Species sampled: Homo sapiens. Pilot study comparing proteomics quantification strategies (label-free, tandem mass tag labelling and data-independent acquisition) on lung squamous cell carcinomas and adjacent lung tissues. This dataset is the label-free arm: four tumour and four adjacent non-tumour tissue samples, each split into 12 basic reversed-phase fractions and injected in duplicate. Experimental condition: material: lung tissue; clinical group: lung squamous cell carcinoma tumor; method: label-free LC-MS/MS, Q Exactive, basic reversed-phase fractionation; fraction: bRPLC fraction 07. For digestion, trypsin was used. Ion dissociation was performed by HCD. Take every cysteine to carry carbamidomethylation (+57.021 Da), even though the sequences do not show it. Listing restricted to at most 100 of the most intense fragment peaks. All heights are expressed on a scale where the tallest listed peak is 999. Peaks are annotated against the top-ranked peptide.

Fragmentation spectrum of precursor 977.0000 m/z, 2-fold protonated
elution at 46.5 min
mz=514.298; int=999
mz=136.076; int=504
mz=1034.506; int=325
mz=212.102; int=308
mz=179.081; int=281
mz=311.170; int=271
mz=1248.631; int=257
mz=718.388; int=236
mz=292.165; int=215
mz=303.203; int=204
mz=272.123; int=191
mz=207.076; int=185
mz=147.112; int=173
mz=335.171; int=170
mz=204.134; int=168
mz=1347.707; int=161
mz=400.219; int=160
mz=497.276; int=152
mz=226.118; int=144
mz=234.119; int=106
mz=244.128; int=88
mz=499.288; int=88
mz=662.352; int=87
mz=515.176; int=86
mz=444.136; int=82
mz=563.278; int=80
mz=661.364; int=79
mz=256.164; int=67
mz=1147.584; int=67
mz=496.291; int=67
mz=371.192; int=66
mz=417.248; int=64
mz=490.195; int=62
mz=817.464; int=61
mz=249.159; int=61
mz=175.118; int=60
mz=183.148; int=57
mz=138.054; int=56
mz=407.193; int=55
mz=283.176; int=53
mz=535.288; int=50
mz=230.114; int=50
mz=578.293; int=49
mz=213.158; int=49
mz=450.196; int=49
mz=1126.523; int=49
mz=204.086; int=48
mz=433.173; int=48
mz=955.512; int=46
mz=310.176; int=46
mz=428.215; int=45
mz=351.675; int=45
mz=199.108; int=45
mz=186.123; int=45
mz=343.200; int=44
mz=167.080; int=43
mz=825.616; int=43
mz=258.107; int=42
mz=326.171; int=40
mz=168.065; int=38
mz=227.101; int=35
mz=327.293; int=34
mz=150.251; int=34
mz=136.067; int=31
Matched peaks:
514.298 → y5
136.076 → immonium Y
1034.506 → y10
212.102 → PN internal
179.081 → a1
311.170 → PNV internal
1248.631 → y12
718.388 → y7
303.203 → y3
272.123 → DGV internal
207.076 → b1
147.112 → y1
335.171 → b2
204.134 → y2
1347.707 → y13
400.219 → y4-NH3
497.276 → y5-NH3
244.128 → KD internal
661.364 → y6
256.164 → GVV internal
1147.584 → y11
371.192 → DGVV internal
417.248 → y4
490.195 → b4-NH3
817.464 → y8
450.196 → b3
433.173 → b3-NH3
186.123 → y2-H2O
Sequence: (+43.01)-YKDGVVTIGCVGFPNVGK [confident]
PTMs: carbamylation on the N-terminus
Molecular formula: C87H137N23O26S
Intensity explained: 71%
Source protein: Guanine nucleotide-binding protein-like 1 (GNL1, P36915)
Location: 356-373
Species: Homo sapiens
Order taken from the database: G4-V5, G9-C10